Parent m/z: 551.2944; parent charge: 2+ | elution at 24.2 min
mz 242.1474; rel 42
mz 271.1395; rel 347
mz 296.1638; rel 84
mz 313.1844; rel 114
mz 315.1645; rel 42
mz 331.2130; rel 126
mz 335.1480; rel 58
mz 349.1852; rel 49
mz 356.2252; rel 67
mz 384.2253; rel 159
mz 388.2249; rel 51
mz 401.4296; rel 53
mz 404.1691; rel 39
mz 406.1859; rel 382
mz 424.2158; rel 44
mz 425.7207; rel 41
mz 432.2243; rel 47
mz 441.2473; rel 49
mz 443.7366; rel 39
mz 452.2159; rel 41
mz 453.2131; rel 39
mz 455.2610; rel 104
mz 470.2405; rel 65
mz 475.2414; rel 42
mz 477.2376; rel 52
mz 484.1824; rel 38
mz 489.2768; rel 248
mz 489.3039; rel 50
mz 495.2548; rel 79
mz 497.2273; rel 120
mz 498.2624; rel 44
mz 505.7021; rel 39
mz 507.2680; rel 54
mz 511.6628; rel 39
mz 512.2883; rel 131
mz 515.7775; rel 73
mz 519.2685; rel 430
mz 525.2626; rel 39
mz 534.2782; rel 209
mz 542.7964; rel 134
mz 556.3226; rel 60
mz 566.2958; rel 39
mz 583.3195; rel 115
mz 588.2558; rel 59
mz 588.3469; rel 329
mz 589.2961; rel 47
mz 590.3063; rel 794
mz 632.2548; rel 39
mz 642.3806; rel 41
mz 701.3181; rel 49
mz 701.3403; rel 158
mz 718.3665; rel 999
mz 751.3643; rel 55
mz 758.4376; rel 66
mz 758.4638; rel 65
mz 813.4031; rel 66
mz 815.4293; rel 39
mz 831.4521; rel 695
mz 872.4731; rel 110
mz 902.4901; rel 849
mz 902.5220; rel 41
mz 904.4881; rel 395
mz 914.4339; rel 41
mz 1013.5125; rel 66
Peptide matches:
1. AQALQAIAC(cam)R | likely, 80%
2. AQALQALAC(cam)R | long shot, 20%
I/L variants: identical fragment masses.
Neutral mass: 1100.574 Da
Matched peaks under the best match: 718.3665 y6, 902.4901 y8, 590.3063 y5, 831.4521 y7, 519.2685 y4, 406.1859 y3, 271.1395 b3, 384.2253 b4, 701.3403 y6-NH3, 512.2883 b5, 583.3195 b6, 313.1844 int. QAL, 495.2548 b5-NH3, 515.7775 y9²⁺, 1013.5125 y9-NH3, 335.1480 y2, 507.2680 y9-NH3²⁺, 441.2473 int. QALQ, 242.1474 int. LQ, 566.2958 b6-NH3

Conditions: The sample was sourced from Caulobacter vibrioides NA1000. The sample: strain: NA1000; medium: PYE. Enzymatic digestion was performed using trypsin. MS instrument: timsTOF Pro.